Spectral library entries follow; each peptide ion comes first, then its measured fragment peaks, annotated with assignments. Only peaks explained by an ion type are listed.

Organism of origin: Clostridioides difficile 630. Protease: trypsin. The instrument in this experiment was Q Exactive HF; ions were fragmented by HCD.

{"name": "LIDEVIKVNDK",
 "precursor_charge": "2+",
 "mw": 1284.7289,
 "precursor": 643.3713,
 "ions": [[102.056, 3, "imm E"], [129.103, 49, "y1-H2O"], [130.087, 15, "y1-NH3"], [147.113, 24, "y1"], [199.181, 100, "a2"], [201.123, 3, "internal-ID-CO"], [217.082, 5, "internal-DE-CO"], [227.176, 17, "b2"], [229.120, 5, "internal-ID"], [242.187, 9, "internal-IK"], [245.077, 16, "internal-DE"], [262.140, 4, "y2"], [342.204, 14, "b3"], [344.145, 28, "internal-DEV"], [358.161, 3, "internal-IDE"], [376.184, 16, "y3"], [457.232, 21, "internal-IDEV"], [463.772, 3, "y8-H2O++"], [471.247, 12, "b4"], [472.778, 4, "y8++"], [475.252, 20, "y4"], [530.289, 12, "y9++"], [570.320, 11, "b5"], [585.337, 5, "y5-H2O"], [586.830, 14, "y10++"], [603.348, 29, "y5"], [716.431, 31, "y6"], [815.504, 16, "y7"], [944.543, 12, "y8"], [1042.552, 4, "y9-NH3"], [1059.571, 60, "y9"], [1172.653, 4, "y10"]]}
Assignment confidence: high, 99%

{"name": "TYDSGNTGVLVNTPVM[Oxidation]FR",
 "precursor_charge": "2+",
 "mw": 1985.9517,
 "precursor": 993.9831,
 "ions": [[136.076, 12, "imm Y"], [175.119, 10, "y1"], [203.066, 5, "internal-DS"], [216.098, 12, "internal-NT"], [237.124, 62, "a2"], [259.103, 5, "internal-SGN"], [265.118, 17, "b2"], [279.097, 5, "internal-YD"], [322.188, 12, "y2"], [360.153, 9, "internal-SGNT"], [362.135, 3, "b3-H2O"], [374.131, 5, "internal-DSGN"], [380.144, 19, "b3"], [405.224, 4, "y3-CH4SO"], [469.224, 11, "y3"], [506.187, 4, "b5-H2O"], [601.347, 52, "y5-CH4SO"], [620.234, 5, "b6-H2O"], [621.217, 9, "b6-NH3"], [638.239, 5, "b6"], [665.344, 64, "y5"], [702.394, 20, "y6-CH4SO"], [721.275, 5, "b7-H2O"], [739.287, 4, "b7"], [766.385, 25, "y6"], [778.306, 10, "b8-H2O"], [779.286, 11, "b8-NH3"], [816.439, 61, "y7-CH4SO"], [862.421, 4, "y7-H2O"], [863.408, 5, "y7-NH3"], [877.372, 10, "b9-H2O"], [878.353, 10, "b9-NH3"], [880.436, 88, "y7"], [895.389, 4, "b9"], [915.506, 47, "y8-CH4SO"], [962.477, 5, "y8-NH3"], [979.506, 64, "y8"], [990.456, 5, "b10-H2O"], [1028.589, 100, "y9-CH4SO"], [1075.564, 4, "y9-NH3"], [1092.587, 95, "y9"], [1184.680, 54, "y11-CH4SO"], [1191.664, 19, "y10"], [1248.685, 42, "y11"], [1285.729, 21, "y12-CH4SO"], [1349.722, 13, "y12"], [1399.773, 5, "y13-CH4SO"], [1520.781, 3, "y14"]]}
Assignment confidence: high, 99%

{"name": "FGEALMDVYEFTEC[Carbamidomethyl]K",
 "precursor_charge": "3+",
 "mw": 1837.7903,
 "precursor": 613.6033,
 "ions": [[102.055, 11, "imm E"], [104.053, 5, "imm M"], [120.081, 70, "imm F"], [129.103, 17, "y1-H2O"], [130.087, 7, "y1-NH3"], [136.076, 100, "imm Y"], [147.113, 16, "y1"], [185.130, 3, "internal-AL"], [201.087, 3, "internal-EA"], [205.096, 7, "b2"], [247.074, 10, "internal-MD"], [258.110, 17, "internal-GEA"], [265.119, 11, "internal-YE-CO"], [290.081, 4, "internal-EC[Carbamidomethyl]"], [293.114, 14, "internal-YE"], [307.143, 38, "y2"], [334.140, 6, "b3"], [360.157, 7, "internal-LMD"], [378.168, 5, "internal-DVY"], [405.178, 16, "b4"], [418.178, 15, "y3-H2O"], [431.196, 3, "internal-ALMD"], [436.189, 12, "y3"], [490.268, 6, "a5"], [518.264, 5, "b5"], [537.231, 22, "y4"], [684.301, 46, "y5"], [746.322, 4, "b7-H2O"], [764.326, 11, "b7"], [795.338, 13, "y6-H2O"], [813.344, 31, "y6"], [976.406, 27, "y7"], [1190.523, 4, "y9"]]}
Assignment confidence: high, 99%